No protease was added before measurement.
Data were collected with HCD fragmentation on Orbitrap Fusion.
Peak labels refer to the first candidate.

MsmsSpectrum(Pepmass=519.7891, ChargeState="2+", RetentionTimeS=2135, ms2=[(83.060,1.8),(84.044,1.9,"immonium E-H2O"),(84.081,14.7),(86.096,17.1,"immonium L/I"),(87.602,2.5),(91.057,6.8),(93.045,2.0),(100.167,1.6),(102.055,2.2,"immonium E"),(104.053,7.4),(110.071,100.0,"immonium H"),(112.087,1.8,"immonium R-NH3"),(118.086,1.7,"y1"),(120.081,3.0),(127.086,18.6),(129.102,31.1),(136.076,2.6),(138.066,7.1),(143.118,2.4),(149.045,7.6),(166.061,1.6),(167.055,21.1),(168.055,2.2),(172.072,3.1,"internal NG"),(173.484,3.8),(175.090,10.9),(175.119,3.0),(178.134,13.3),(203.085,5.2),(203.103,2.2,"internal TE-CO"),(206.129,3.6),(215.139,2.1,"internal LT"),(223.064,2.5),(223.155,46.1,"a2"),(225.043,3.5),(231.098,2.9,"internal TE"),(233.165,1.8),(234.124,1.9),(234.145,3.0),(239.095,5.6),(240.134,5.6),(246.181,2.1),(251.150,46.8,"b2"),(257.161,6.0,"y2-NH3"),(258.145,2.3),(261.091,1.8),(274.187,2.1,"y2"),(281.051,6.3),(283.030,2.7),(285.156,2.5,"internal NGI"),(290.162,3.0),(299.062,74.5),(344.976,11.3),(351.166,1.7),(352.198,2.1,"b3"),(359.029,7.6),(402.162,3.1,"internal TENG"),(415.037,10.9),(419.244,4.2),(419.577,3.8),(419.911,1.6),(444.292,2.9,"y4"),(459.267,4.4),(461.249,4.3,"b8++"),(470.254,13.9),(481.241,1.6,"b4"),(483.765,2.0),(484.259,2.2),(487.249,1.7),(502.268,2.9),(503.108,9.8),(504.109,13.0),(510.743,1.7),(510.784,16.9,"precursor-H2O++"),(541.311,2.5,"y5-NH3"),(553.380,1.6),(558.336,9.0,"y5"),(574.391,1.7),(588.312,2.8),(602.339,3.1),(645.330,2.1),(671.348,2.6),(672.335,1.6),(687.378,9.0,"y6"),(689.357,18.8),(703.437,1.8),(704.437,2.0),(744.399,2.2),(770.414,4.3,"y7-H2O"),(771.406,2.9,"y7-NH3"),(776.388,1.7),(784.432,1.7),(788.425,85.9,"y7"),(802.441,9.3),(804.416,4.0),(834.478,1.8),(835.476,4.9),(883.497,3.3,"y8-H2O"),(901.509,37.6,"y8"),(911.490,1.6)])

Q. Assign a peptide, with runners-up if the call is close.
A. HLTENGIRV - 0.99

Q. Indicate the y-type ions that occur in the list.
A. y1, y2, y4, y5, y6, y7 and y8.

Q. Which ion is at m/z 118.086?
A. Ion: y1. m/z: 118.086. Corresponds to the last residue (V), charge 1+.

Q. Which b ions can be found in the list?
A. b2, b3, b4 and b8.